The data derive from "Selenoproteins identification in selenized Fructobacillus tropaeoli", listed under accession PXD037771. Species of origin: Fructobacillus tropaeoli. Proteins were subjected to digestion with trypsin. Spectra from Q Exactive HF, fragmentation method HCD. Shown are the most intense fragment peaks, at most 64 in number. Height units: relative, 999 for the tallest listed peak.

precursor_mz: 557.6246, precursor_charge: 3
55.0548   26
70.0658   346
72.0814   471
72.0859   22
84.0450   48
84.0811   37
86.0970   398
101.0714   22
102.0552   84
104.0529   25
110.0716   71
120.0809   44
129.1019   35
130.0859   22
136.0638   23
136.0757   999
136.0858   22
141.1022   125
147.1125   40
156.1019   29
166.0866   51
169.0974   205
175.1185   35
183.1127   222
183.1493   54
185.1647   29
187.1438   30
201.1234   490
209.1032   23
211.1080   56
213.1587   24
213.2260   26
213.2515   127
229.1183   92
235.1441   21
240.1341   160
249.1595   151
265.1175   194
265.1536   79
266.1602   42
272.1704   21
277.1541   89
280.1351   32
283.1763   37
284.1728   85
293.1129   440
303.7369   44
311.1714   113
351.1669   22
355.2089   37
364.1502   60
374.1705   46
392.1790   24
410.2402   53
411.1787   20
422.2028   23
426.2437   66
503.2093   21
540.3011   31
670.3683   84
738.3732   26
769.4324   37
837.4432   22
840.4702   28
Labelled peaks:
147.1125 y1
284.1728 y2
355.2089 y3
426.2437 y4
670.3683 y6
769.4324 y7
840.4702 y8
540.3011 y11^2+
229.1183 b2
392.1790 b3
129.1019 y1-H2O
130.0859 y1-NH3
266.1602 y2-H2O
211.1080 b2-H2O
374.1705 b3-H2O
503.2093 b4-H2O
102.0552 a1
201.1234 a2
141.1022 int AP-CO
169.0974 int AP
185.1647 int VI-CO
209.1032 int AH
213.1587 int VI
240.1341 int APA
265.1175 int YE-CO
293.1129 int YE
311.1714 int APAA
364.1502 int YEA
410.2402 int PAAAV
411.1787 int MAAH
70.0658 imm(P)
72.0814 imm(V)
84.0450 imm(E-H2O)
84.0811 imm(K-NH3)
86.0970 imm(L/I)
104.0529 imm(M)
110.0716 imm(H)
136.0757 imm(Y)
Candidates:
* EVYEAPAAAVIMAAHK | high
Modifications: none
Chemical formula: C75H119N19O22S
Monoisotopic mass: 1669.8498 Da
Bonds covered: 10 of 15
Source protein: Argininosuccinate synthase (argG, A0A3F3H339)
Protein positions: 269-284
Neutral mass: 1669.852 Da